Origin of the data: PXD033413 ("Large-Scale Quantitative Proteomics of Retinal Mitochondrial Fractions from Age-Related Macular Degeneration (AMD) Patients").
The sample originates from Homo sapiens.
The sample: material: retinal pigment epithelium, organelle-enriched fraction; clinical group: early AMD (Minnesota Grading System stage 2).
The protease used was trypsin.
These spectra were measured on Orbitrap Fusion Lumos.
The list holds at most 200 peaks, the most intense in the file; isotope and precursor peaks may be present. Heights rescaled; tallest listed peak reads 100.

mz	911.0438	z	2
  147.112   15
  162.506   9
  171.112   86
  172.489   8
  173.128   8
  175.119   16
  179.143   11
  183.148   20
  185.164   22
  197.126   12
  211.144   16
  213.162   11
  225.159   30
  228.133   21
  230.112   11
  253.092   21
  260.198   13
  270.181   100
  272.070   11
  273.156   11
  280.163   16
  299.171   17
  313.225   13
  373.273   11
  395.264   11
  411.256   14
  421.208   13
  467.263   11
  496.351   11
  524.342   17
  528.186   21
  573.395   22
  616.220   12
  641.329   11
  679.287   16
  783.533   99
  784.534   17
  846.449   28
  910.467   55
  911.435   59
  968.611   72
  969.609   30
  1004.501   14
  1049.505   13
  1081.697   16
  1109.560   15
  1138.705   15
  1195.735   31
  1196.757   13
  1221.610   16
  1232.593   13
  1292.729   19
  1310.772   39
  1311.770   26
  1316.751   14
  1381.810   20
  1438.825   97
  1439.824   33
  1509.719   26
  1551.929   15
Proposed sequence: VAVLGAS[Formyl]GGIGQPLSLLLK [very likely, 90%]
Mods: formylation on S7 | Monoisotopic mass: 1820.0771 Da | Error: -2.2 ppm | From protein: Malate dehydrogenase, mitochondrial (MDH2, P40926) | Location: 27-45 | Protein's organism: Homo sapiens
Assignments:
y1: 147.112
b2: 171.112
internal-PL-CO: 183.148
internal-PL: 211.144
internal-GGI: 228.133
y2: 260.198
b3: 270.181
internal-IGQ: 299.171
y3: 373.273
internal-PLSL: 411.256
internal-PLSLL: 524.342
y5: 573.395
y7: 783.533
y7 13C: 784.534
y9: 968.611
y9 13C: 969.609
y10: 1081.697
y11: 1138.705
y12: 1195.735
y13: 1310.772
y13 13C: 1311.770
y14: 1381.810
y15: 1438.825
y15 13C: 1439.824
y16: 1551.929